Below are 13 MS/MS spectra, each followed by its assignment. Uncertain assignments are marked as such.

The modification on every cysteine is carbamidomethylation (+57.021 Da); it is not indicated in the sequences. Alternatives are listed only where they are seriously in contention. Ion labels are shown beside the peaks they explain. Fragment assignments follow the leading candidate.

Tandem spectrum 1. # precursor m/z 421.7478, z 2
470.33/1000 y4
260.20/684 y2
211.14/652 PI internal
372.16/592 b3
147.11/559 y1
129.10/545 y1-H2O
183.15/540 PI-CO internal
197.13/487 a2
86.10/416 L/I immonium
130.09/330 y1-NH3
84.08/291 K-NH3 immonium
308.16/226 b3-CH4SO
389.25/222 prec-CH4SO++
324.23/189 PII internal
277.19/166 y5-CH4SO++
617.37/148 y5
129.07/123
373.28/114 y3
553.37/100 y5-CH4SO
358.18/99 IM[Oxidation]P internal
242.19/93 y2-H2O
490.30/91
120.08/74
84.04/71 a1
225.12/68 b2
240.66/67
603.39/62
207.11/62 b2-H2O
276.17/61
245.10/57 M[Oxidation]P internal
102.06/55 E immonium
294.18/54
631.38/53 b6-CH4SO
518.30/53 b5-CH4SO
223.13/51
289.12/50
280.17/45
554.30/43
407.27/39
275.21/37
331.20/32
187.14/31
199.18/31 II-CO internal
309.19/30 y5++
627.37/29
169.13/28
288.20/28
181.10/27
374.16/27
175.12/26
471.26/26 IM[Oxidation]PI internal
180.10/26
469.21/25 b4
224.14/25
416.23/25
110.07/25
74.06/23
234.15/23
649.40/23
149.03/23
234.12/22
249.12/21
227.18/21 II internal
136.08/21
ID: [Glu->pyro-Glu]-EIM[Oxidation]PIIK selected as M+1
How sure: 0.99

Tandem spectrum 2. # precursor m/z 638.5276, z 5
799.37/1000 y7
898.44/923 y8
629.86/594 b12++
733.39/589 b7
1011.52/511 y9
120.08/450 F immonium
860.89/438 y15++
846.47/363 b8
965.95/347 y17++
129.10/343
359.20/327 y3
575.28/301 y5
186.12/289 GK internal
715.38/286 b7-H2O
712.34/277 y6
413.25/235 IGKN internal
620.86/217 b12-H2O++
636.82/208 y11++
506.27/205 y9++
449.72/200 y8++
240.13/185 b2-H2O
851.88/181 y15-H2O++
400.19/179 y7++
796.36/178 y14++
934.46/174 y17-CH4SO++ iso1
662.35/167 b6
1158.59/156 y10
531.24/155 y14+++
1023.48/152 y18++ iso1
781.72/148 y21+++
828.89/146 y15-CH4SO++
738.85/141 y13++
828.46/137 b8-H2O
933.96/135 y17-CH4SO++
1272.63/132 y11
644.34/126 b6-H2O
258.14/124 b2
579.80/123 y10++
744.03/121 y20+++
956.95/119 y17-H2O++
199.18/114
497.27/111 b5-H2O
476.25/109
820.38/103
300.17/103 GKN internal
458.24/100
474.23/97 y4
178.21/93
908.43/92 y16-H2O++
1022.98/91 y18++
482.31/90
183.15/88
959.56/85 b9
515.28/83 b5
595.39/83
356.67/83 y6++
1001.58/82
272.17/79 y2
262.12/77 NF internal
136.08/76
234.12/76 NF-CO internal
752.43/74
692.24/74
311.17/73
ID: EKSVAFAIIGKNPIEDGM[Oxidation]NFIVSHTDSPR
How sure: 0.99

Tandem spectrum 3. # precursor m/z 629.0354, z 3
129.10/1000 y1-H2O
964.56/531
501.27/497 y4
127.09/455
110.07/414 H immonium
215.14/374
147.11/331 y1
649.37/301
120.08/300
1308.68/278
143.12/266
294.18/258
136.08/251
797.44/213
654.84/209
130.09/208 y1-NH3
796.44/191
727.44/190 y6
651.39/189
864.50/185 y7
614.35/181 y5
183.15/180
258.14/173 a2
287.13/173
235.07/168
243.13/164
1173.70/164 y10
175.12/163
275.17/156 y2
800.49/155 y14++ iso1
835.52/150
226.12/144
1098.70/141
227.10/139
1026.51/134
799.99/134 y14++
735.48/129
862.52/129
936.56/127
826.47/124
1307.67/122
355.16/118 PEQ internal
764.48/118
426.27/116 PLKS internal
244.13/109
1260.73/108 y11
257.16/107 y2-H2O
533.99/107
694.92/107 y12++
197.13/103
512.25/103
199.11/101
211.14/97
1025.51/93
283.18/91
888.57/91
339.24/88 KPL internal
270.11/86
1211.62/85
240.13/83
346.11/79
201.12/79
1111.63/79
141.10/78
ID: [Acetyl]-DKPLKSPVIHLLPEQK selected as M+1
How sure: 0.99

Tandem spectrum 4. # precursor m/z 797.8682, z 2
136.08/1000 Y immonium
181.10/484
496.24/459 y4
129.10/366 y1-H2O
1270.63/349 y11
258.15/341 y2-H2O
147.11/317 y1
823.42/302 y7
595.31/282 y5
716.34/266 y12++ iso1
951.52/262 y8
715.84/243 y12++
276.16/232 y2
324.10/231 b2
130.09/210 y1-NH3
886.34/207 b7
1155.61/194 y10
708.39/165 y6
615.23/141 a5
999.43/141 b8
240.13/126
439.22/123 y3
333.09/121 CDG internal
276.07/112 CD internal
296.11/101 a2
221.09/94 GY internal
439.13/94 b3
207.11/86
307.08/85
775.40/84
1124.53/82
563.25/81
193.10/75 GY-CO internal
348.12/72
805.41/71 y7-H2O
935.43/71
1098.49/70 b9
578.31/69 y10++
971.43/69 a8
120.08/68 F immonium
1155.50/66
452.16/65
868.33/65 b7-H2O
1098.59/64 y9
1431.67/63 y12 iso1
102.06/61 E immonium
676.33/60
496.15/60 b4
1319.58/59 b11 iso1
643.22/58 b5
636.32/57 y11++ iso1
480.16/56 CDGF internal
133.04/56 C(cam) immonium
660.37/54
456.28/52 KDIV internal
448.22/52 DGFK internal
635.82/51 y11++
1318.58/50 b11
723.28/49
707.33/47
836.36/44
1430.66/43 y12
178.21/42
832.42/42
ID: YCDGFKDIVGYEK selected as M+1
How sure: 0.99

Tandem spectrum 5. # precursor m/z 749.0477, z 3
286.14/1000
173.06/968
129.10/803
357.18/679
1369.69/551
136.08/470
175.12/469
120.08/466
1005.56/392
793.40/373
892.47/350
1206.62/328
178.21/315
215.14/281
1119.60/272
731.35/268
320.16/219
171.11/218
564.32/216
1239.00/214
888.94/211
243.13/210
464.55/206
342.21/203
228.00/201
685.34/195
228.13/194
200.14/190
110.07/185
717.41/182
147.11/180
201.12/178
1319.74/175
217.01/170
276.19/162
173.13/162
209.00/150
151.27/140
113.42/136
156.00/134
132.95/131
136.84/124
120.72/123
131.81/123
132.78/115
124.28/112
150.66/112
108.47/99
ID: no peptide assigned

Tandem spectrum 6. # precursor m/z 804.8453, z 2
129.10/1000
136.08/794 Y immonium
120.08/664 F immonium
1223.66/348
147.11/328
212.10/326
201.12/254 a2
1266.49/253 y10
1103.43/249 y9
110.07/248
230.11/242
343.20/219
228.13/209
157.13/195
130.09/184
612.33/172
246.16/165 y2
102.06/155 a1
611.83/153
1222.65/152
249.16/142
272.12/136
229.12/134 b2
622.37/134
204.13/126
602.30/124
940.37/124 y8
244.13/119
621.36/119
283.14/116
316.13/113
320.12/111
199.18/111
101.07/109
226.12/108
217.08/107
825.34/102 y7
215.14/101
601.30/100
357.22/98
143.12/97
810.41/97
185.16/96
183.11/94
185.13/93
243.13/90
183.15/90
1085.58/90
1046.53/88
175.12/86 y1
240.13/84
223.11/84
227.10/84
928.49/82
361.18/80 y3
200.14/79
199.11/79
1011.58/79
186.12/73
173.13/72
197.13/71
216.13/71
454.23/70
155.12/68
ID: [Acetyl]-SVLYYDDSFDDAR selected as M+1
How sure: 0.99

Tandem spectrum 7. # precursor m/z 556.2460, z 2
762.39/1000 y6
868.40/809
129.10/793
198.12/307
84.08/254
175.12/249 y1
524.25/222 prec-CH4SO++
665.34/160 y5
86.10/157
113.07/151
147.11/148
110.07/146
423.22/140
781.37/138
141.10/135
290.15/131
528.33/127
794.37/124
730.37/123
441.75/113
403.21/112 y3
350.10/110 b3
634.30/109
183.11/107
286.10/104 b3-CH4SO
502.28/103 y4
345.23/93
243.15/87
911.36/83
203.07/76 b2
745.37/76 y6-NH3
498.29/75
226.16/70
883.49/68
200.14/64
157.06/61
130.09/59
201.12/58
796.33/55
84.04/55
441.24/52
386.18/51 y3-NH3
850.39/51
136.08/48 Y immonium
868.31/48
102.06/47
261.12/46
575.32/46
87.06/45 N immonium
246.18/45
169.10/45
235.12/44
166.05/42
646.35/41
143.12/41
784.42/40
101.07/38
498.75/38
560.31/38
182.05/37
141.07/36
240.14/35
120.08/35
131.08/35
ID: SDM[Oxidation]PYVNNR
How sure: 0.99

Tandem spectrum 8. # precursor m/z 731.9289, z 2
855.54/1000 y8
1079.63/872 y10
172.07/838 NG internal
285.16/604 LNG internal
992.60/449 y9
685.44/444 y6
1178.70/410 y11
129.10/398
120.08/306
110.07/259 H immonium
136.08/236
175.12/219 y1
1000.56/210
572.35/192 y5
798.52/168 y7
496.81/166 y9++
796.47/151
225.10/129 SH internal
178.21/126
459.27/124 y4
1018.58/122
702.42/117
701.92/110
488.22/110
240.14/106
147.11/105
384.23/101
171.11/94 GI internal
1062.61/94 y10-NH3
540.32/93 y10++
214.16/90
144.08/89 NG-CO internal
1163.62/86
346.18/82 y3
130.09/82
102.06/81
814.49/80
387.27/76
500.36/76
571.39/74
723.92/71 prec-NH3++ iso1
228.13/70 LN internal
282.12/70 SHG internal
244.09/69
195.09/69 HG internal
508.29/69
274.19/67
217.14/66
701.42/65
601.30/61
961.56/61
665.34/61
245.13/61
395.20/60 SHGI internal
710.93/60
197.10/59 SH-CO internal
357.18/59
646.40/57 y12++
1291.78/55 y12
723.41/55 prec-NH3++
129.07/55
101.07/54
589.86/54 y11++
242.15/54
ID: [Acetyl]-Q[Deamidated]IVSHGIIILNGR
How sure: 0.85
Next best: anything else - 0.15

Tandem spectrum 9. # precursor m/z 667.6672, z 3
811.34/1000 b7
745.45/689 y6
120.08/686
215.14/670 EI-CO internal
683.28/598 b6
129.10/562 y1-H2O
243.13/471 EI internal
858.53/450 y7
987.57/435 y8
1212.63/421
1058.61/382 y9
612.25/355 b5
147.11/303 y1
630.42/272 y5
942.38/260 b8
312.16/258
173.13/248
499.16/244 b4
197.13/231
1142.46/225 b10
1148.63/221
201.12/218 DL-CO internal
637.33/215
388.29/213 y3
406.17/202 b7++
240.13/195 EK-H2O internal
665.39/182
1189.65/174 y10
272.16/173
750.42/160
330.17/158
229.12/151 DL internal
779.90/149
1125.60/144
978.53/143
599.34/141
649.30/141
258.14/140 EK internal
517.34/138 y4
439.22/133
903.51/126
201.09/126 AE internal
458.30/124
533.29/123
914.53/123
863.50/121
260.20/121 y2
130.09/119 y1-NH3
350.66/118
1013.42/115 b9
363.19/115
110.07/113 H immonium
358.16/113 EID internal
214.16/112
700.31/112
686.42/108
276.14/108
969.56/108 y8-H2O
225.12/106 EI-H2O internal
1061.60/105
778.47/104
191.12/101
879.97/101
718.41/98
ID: N[Deamidated]MHDLAQMAEIDLEKIK selected as M+1
How sure: 0.99

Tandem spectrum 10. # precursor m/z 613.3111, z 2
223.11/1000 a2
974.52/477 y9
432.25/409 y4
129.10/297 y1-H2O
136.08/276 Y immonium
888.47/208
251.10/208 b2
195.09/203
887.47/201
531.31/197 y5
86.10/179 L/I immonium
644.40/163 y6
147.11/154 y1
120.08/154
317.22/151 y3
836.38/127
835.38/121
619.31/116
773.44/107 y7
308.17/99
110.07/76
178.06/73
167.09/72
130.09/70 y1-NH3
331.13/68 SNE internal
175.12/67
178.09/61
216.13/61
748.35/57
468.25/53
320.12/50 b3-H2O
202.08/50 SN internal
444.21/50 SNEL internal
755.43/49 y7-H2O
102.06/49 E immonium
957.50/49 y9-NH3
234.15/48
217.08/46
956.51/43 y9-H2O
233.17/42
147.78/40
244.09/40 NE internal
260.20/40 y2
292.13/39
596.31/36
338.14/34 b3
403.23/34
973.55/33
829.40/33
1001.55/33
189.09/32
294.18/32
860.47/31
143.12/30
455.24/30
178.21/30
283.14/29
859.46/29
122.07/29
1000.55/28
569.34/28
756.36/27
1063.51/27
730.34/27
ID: SYSNELVN[Deamidated]GIK selected as M+1
How sure: 0.99

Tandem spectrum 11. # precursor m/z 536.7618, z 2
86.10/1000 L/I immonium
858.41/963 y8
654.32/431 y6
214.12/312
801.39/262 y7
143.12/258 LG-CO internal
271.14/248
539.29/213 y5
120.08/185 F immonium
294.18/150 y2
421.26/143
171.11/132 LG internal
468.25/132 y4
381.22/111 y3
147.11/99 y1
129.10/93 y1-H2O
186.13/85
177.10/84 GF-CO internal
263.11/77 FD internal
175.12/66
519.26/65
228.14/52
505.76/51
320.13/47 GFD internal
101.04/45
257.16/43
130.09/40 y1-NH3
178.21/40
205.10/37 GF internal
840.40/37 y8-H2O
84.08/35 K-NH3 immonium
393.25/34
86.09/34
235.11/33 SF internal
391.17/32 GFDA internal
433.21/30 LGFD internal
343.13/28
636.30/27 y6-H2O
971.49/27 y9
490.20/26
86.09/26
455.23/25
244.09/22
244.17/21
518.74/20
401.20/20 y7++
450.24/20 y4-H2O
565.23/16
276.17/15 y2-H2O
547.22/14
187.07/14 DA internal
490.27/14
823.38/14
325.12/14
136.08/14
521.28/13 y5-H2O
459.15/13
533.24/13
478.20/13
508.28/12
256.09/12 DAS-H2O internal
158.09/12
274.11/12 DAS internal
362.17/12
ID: [Acetyl]-GLGFDASSFK selected as M+2
How sure: 0.99

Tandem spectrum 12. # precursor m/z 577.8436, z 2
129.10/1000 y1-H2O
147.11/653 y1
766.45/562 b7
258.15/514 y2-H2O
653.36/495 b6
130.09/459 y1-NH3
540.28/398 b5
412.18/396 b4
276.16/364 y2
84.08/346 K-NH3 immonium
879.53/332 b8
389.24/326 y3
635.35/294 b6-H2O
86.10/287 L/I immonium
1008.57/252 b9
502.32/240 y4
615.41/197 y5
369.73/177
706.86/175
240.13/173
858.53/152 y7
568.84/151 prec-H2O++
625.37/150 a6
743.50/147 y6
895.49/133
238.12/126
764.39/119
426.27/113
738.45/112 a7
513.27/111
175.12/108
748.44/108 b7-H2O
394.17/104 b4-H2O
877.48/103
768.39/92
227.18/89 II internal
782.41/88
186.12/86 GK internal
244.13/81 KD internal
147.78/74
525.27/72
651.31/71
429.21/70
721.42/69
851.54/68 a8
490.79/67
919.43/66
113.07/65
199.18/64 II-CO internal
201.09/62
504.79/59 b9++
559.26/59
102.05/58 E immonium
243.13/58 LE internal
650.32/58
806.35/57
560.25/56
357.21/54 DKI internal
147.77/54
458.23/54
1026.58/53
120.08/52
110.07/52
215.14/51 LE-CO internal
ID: [Glu->pyro-Glu]-EGKDKIILEK
How sure: 0.99

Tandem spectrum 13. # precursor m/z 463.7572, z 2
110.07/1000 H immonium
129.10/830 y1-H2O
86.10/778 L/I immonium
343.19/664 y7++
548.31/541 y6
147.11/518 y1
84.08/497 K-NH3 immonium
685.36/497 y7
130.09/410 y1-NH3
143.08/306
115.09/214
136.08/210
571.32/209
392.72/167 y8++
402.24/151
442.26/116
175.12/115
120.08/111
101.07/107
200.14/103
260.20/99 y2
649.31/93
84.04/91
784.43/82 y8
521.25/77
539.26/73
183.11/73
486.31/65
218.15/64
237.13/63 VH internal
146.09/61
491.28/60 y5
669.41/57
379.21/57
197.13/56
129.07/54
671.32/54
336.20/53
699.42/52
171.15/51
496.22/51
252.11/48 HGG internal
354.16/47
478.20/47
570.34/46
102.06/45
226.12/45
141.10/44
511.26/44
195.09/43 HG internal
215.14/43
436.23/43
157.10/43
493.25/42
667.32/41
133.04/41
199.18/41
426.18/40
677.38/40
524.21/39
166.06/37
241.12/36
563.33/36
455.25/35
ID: [Acetyl]-VVHGGSSLK selected as M+1
How sure: 0.90

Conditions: organism=Borreliella burgdorferi. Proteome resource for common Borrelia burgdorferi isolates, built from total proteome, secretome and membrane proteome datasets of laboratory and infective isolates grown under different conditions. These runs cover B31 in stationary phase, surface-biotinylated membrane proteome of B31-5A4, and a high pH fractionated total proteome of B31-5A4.